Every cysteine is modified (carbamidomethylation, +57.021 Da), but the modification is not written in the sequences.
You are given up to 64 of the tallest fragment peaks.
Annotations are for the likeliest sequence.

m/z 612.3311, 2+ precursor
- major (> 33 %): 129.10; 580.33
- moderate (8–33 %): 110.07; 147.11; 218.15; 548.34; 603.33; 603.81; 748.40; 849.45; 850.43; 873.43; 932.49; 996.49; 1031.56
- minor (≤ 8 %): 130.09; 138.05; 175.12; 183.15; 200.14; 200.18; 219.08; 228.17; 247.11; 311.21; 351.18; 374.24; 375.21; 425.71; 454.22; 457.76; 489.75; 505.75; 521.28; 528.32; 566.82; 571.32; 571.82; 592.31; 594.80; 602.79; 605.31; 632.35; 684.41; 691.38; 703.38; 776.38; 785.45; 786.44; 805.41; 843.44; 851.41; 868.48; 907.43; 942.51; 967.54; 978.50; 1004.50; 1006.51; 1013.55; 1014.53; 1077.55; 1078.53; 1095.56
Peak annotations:
147.11 y1
218.15 y2
374.24 y4
521.28 y5
592.31 y6
691.38 y7
748.40 y8
849.45 y9
996.49 y10
1095.56 y11
228.17 b2
375.21 b3
632.35 b6
703.38 b7
425.71 b8 2+
907.43 b9
454.22 b9 2+
1006.51 b10
1077.55 b11
129.10 y1-H2O
130.09 y1-NH3
200.14 y2-H2O
528.32 y6-CH4SO
684.41 y8-CH4SO
785.45 y9-CH4SO
932.49 y10-CH4SO
1031.56 y11-CH4SO
1078.53 y11-NH3
311.21 b3-CH4SO
843.44 b9-CH4SO
942.51 b10-CH4SO
1013.55 b11-CH4SO
200.18 a2
580.33 precursor-CH4SO 2+
603.33 precursor-H2O 2+
603.81 precursor-NH3 2+
Putative peptide: KVM[+15.9949]TGVAM[+15.9949]GVAK
Certainty: 99%
Modified residues: oxidation on M3 and oxidation on M8 | Mass error: +5.1 ppm | Matched intensity: 76% | Cleavages seen: 11 of 11 | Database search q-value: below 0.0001 | Observed mass: 1222.648 Da

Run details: Organism: Scophthalmus maximus. Conditions of this sample: material: liver lipid droplets; time: 48 hours post-injection; treatment: PBS injection (control). Peptides were generated by digestion with trypsin. Instrument = Q Exactive HF; fragmentation = HCD.